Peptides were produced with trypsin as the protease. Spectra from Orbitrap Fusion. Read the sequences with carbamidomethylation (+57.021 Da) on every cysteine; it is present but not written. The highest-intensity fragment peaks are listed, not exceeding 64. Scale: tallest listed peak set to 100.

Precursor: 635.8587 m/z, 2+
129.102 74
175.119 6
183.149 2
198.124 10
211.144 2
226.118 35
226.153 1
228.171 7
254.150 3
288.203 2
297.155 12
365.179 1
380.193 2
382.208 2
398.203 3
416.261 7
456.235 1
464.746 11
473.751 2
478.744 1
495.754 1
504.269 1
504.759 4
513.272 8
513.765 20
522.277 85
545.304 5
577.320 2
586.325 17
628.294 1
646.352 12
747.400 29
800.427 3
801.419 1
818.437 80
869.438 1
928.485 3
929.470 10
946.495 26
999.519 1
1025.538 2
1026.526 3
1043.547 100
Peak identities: 175.12 (y1 +R), 288.20 (y2 +L), 416.26 (y3 +Q), 545.30 (y4 +E), 646.35 (y5 +T), 747.40 (y6 +T), 818.44 (y7 +A), 946.50 (y8 +Q), 473.75 (y8²⁺), 1043.55 (y9 +P), 522.28 (y9²⁺), 586.33 (y10²⁺ +K), 228.17 (b2 +VK), 800.43 (y7-H2O), 928.49 (y8-H2O), 929.47 (y8-NH3), 464.75 (y8-H2O²⁺), 1025.54 (y9-H2O), 1026.53 (y9-NH3), 513.27 (y9-H2O²⁺), 513.77 (y9-NH3²⁺), 577.32 (y10-H2O²⁺), 211.14 (b2-NH3), 254.15 (b5-NH3²⁺), 198.12 (int. PQ-CO), 226.12 (int. PQ), 226.15 (int. KP), 297.16 (int. PQA), 398.20 (int. PQAT), 628.29 (int. PQATTE)
Suggested sequence: VKPQATTEQLR - 99%
PTMs: none | Formula: C54H95N17O18 | Theoretical neutral mass: 1269.7041 Da | Backbone bonds with an ion: 10 of 10 | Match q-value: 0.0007 | Order not fixed by the main ion series: none